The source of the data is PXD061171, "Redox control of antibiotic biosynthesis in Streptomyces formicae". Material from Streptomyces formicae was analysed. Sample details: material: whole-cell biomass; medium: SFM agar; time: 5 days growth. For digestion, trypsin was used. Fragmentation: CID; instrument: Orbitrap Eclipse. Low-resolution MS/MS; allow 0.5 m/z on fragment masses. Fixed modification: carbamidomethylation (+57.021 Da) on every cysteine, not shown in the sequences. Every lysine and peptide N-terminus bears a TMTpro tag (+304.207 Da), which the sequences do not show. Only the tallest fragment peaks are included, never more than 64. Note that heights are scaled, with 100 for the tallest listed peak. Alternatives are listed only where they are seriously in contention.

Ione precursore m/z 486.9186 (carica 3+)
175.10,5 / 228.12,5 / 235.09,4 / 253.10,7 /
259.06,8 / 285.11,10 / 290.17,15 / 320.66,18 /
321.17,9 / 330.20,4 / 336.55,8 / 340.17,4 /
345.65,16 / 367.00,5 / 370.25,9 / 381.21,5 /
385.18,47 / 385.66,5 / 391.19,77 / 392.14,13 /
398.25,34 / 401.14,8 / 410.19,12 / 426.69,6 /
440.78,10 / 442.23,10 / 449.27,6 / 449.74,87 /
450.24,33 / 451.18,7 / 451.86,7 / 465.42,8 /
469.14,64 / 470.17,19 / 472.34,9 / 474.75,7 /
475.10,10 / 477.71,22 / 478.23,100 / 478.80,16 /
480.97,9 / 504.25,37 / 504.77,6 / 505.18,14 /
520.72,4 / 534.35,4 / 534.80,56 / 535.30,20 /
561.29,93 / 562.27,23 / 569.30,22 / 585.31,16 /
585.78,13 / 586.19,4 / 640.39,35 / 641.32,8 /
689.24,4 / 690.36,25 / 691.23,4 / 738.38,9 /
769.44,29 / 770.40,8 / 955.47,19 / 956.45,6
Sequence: TYAEEGITDR
Chance of being right: 99%
Mods: only the fixed ones | Monoisotopic mass: 1457.7323 Da | Precursor error: +1.2 ppm | Explained intensity: 69% | Bond coverage: 8 of 9 | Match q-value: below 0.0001 | Protein match: Glutamate-1-semialdehyde aminotransferase (KY5_0147c, A0A291Q0Z0) | Protein positions: 323-332 | Residues whose order the peaks leave open: T1-Y2
Peaks accounted for: y(1) 175.10 | y(2) 290.17 | y(3) 391.19 | y(4) 504.25 | y(5) 561.29 | y(6) 690.36 | y(6)^2 345.65 | y(7)^2 410.19 | b(2) 569.30 | b(3) 640.39 | b(4) 769.44 | b(4)^2 385.18 | b(5)^2 449.74 | b(6) 955.47 | b(6)^2 478.23 | b(7)^2 534.80 | b(8)^2 585.31 | b(5)-H2O^2 440.78 | b(6)-H2O^2 469.14 | prec-H2O^3 480.97 | y(3)+i 392.14 | y(5)+i 562.27 | b(3)+i 641.32 | y(6)+i 691.23 | b(4)+i 770.40 | b(6)+i 956.45